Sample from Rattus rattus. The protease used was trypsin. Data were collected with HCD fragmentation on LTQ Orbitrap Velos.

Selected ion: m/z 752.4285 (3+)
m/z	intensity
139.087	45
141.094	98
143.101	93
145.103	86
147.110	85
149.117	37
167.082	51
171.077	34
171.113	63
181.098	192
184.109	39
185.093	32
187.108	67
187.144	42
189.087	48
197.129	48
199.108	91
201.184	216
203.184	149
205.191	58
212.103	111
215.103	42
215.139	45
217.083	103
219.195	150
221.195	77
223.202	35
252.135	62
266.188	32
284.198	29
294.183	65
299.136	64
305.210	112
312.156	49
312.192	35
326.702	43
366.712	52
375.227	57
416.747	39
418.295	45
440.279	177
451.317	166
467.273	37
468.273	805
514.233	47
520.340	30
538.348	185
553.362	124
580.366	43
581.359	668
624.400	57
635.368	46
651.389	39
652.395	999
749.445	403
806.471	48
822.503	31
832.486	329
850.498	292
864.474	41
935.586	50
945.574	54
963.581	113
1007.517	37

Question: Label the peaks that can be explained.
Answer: y1 at 451.317, y2 at 538.348, y3++ at 326.702, y4++ at 375.227, y5 at 864.474, b1 at 468.273, b2 at 581.359, b3 at 652.395, b4 at 749.445, b5 at 850.498, b6 at 963.581, y2-H2O at 520.340, y3-NH3 at 635.368, y4-NH3++ at 366.712, b5-H2O at 832.486, b6-H2O at 945.574, a1 at 440.279, a2 at 553.362, a3 at 624.400, a5 at 822.503, a6 at 935.586, PT-CO internal at 171.113, PT-H2O internal at 181.098, PN-CO internal at 184.109, DV-CO internal at 187.108, TI-CO internal at 187.144, TD-CO internal at 189.087, TI-H2O internal at 197.129, PT internal at 199.108, PN internal at 212.103, DV internal at 215.103, TI internal at 215.139, TD internal at 217.083, PTI-H2O internal at 294.183, PNS internal at 299.136, VDP internal at 312.156, PTI internal at 312.192, intact tag at 305.210

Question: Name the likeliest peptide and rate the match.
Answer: [iTRAQ8plex]-YIAPTILTDVDPNSK[iTRAQ8plex]
Match probability: 0.99

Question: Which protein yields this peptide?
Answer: Aldehyde dehydrogenase family 3 member A2 (Aldh3a2, P30839, Rattus norvegicus), residues 312 to 326.